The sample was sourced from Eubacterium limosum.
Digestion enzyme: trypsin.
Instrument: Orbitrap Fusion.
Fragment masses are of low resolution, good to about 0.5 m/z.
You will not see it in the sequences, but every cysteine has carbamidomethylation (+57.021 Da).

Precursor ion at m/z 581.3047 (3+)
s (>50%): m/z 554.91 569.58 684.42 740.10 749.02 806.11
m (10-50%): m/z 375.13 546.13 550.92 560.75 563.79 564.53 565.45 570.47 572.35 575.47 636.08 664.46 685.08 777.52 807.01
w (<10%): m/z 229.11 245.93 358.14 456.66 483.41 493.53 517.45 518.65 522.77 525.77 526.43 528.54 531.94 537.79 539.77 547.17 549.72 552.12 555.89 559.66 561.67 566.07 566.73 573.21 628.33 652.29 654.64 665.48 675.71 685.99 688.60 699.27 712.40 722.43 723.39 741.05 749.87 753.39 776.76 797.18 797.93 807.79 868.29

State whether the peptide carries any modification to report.
No, there is none to report.

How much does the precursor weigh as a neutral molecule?
1740.892 Da. Working: subtract the proton mass 1.00728 from the m/z, then multiply by 3.

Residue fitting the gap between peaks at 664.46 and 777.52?
With a residue mass of 113.08, leucine or isoleucine (L/I) matches the gap of 113.06.

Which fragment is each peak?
{"664.46": "y6", "777.52": "y7", "636.08": "y11++", "684.42": "y12++", "749.02": "y13++", "806.11": "y14++", "245.93": "b2", "375.13": "b3", "699.27": "b6", "483.41": "b8++", "539.77": "b9++", "740.10": "y13-H2O++", "229.11": "b2-NH3", "358.14": "b3-NH3", "575.47": "precursor-H2O+++", "665.48": "y6 iso1"}

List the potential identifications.
MNEPLNHELLSFIGK
Match probability: 0.99

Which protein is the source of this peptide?
M18 family aminopeptidase (PTZ04_05035, A0ABT5UL42), residues 1 to 15 (not unique: other genes encoding it, 2).

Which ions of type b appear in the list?
b2, b3, b6, b8 and b9.

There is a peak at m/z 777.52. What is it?
What appears at m/z 777.52 is y7, namely the last 7 residues (LLSFIGK), charge 1+.